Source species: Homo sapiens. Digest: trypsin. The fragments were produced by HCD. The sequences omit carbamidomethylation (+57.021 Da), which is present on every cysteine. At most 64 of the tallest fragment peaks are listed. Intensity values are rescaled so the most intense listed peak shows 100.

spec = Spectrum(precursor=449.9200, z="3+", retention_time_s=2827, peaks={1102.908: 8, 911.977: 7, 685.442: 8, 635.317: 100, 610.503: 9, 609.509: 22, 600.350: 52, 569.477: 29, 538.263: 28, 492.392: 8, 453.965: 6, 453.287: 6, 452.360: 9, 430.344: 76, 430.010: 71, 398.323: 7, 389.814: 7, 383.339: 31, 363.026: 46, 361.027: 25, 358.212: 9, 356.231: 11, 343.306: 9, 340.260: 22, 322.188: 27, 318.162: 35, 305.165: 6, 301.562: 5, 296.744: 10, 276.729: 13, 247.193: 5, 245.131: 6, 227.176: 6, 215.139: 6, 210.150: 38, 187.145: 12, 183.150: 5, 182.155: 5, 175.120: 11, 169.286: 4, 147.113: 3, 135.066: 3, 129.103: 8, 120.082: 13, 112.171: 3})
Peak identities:
- 120.082: Imm-F
- 175.120: y1
- 305.165: y2-NH3
- 318.162: y5++
- 322.188: y2
- 356.231: b3
- 358.212: internal-LPF
- 453.287: b4
- 538.263: y4
- 600.350: b5
- 635.317: y5
Leading candidate: NKLPFLPSEFR 0.99
Formula: C64H98N16O16; Theoretical neutral mass: 1346.7347 Da; Intensity explained: 36%; Cleavages seen: 7 of 10; Protein: Leucine-rich repeat protein 1 (LRR1, Q96L50); Organism: Homo sapiens; Measured neutral mass: 1346.738 Da; Order not fixed by the main ion series: N1-L3, S8-E9